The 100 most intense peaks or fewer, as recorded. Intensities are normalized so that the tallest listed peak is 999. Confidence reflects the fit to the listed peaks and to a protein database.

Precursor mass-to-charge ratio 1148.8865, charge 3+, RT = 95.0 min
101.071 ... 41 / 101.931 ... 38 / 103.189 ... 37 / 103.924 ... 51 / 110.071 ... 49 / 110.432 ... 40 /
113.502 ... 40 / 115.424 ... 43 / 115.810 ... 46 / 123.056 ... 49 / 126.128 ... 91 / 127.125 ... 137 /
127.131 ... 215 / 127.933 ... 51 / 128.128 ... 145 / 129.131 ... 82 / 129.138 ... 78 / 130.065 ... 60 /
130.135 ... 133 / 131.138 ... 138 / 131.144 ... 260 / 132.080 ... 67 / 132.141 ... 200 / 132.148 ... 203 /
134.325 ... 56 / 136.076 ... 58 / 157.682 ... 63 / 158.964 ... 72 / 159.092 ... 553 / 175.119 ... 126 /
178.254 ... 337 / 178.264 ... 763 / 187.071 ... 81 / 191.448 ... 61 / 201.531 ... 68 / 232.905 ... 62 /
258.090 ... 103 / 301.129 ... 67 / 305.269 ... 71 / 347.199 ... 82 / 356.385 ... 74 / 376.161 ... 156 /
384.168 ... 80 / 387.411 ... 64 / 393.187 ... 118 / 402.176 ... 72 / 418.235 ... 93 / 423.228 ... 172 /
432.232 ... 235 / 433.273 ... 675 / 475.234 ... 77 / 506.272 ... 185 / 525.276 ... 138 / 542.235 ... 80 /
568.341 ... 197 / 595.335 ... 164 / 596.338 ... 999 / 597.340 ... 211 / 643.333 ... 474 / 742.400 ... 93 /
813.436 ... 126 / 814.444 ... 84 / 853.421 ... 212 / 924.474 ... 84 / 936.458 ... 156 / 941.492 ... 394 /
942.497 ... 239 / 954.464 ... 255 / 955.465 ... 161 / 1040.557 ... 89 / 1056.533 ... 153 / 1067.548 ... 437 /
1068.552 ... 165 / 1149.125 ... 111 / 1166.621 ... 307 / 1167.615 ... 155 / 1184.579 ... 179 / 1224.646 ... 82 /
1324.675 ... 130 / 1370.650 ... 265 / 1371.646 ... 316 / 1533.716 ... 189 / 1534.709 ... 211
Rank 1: [TMTpro]-QYPC[Carbamidomethyl]TLVGTWNTWYGEQDQAVHLW[Dioxidation]R 90%
Modifications: a TMTpro tag on the N-terminus, carbamidomethylation on C4 and dioxidation on W24 | Formula: C150[13C]7H223N39[15N]2O45S | Share of listed intensity explained: 74% | Cleavages seen: 18 of 24 | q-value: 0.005 | Source protein: Protein NipSnap homolog 2 (Nipsnap2, O55126) | Taxon: Mus musculus | Residues whose order the peaks leave open: P3-C4, G8-T9, W10-W13, G15-E16
Fragment assignments: 175.119 (y1), 393.187 (y2), 506.272 (y3), 643.333 (y4), 742.400 (y5), 813.436 (y6), 941.492 (y7), 1056.533 (y8), 1184.579 (y9), 1370.650 (y11), 1533.716 (y12), 433.273 (b1), 596.338 (b2), 853.421 (b4), 954.464 (b5), 1067.548 (b6), 1166.621 (b7), 1324.675 (b9), 376.161 (y2-NH3), 924.474 (y7-NH3), 936.458 (b5-H2O), 568.341 (a2), 187.071 (int. GE), 258.090 (int. PC[Carbamidomethyl]), 301.129 (int. WN), 384.168 (int. TWN-H2O), 402.176 (int. TWN), 101.071 (imm(Q)), 110.071 (imm(H)), 136.076 (imm(Y)), 159.092 (imm(W)), 126.128 (tag reporter), 127.125 (tag reporter), 127.131 (tag reporter), 128.128 (tag reporter), 129.131 (tag reporter), 129.138 (tag reporter), 130.135 (tag reporter), 131.138 (tag reporter), 131.144 (tag reporter), 132.141 (tag reporter), 132.148 (tag reporter), 597.340 (b2 isotope), 814.444 (y6 isotope), 942.497 (y7 isotope), 955.465 (b5 isotope), 1068.552 (b6 isotope), 1167.615 (b7 isotope), 1371.646 (y11 isotope), 1534.709 (y12 isotope)

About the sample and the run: Organism of origin: Mus musculus. Experimental condition: material: heart. The proteins underwent trypsin digestion. Fragmentation by HCD; spectra measured on Orbitrap Fusion Lumos.